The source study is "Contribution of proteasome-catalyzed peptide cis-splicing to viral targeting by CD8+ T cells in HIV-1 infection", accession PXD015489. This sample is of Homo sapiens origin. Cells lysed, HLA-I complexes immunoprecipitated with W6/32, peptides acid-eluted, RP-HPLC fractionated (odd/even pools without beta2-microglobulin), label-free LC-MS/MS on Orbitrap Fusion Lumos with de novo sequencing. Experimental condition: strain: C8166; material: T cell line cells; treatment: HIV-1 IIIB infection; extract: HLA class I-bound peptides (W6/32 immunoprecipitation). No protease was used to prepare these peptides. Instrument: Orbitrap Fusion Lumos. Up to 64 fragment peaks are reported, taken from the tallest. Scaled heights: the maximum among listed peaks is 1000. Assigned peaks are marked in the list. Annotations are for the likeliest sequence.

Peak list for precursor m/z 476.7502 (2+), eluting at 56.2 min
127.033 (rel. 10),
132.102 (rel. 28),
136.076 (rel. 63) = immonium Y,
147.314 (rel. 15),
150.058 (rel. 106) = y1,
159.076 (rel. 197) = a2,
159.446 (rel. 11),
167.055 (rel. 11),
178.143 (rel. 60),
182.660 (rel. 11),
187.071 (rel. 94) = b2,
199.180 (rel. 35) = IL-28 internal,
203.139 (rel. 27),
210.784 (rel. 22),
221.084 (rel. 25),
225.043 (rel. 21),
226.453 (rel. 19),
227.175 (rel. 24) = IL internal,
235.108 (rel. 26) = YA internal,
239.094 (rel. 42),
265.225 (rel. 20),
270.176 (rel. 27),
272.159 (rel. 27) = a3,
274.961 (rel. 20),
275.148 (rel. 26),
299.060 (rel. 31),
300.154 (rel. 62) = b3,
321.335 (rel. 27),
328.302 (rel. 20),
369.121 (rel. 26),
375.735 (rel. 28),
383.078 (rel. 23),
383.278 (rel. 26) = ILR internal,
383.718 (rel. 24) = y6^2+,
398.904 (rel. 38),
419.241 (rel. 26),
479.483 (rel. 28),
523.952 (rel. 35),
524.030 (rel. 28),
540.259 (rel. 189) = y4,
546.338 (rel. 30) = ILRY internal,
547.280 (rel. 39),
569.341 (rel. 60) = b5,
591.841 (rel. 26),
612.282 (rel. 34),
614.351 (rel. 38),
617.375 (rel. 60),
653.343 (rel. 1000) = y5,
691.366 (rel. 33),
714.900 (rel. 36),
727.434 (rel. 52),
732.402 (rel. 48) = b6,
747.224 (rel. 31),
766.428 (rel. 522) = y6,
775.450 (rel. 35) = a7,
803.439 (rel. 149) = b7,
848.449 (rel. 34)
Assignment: DAILRYAM - very strong
Precursor mass error: +1.1 ppm
Cleavages seen: 6 of 7
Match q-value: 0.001
Source protein: Sorting nexin-11 (SNX11, Q9Y5W9)
Location: 149-156
Organism: Homo sapiens
Observed mass: 951.486 Da
Order taken from the database: D1-A2